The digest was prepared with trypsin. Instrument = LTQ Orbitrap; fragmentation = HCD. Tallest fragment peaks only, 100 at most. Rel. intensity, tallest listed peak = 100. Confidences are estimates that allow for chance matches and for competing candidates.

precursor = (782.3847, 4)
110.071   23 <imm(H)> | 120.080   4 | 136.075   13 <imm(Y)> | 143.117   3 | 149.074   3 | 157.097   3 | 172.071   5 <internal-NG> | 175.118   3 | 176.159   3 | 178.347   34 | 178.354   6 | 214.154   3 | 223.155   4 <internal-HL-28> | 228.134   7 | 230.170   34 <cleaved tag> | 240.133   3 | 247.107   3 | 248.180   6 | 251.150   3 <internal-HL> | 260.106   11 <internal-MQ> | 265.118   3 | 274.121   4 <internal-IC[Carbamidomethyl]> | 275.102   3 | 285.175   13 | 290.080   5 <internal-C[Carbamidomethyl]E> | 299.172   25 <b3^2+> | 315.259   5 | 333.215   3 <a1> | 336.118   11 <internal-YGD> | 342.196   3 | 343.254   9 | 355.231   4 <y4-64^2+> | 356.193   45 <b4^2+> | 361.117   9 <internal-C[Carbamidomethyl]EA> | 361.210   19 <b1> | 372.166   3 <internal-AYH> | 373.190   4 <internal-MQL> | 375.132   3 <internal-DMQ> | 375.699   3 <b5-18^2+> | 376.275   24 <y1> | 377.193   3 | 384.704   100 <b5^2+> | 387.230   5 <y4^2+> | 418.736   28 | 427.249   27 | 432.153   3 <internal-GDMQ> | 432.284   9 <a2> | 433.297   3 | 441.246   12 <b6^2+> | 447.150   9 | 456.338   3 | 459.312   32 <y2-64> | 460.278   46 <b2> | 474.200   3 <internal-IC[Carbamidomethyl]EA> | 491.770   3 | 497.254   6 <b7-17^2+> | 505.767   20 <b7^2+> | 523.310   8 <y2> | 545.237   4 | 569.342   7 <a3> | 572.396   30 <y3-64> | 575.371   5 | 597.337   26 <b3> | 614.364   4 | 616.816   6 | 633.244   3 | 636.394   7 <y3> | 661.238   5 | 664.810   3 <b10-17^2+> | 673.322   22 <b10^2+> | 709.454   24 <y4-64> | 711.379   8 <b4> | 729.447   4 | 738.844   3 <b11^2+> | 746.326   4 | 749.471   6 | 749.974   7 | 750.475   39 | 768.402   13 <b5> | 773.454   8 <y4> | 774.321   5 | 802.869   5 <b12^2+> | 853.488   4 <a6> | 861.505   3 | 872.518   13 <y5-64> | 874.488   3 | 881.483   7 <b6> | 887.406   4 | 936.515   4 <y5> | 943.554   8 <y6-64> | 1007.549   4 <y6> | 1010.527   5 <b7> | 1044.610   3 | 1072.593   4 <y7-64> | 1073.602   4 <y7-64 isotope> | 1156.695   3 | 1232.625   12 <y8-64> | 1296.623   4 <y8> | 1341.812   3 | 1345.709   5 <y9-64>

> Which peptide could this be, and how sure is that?
[TMT6plex]-MVHNGIEYGDMQLIC[Carbamidomethyl]EAYHLM[Oxidation]K[TMT6plex] 99%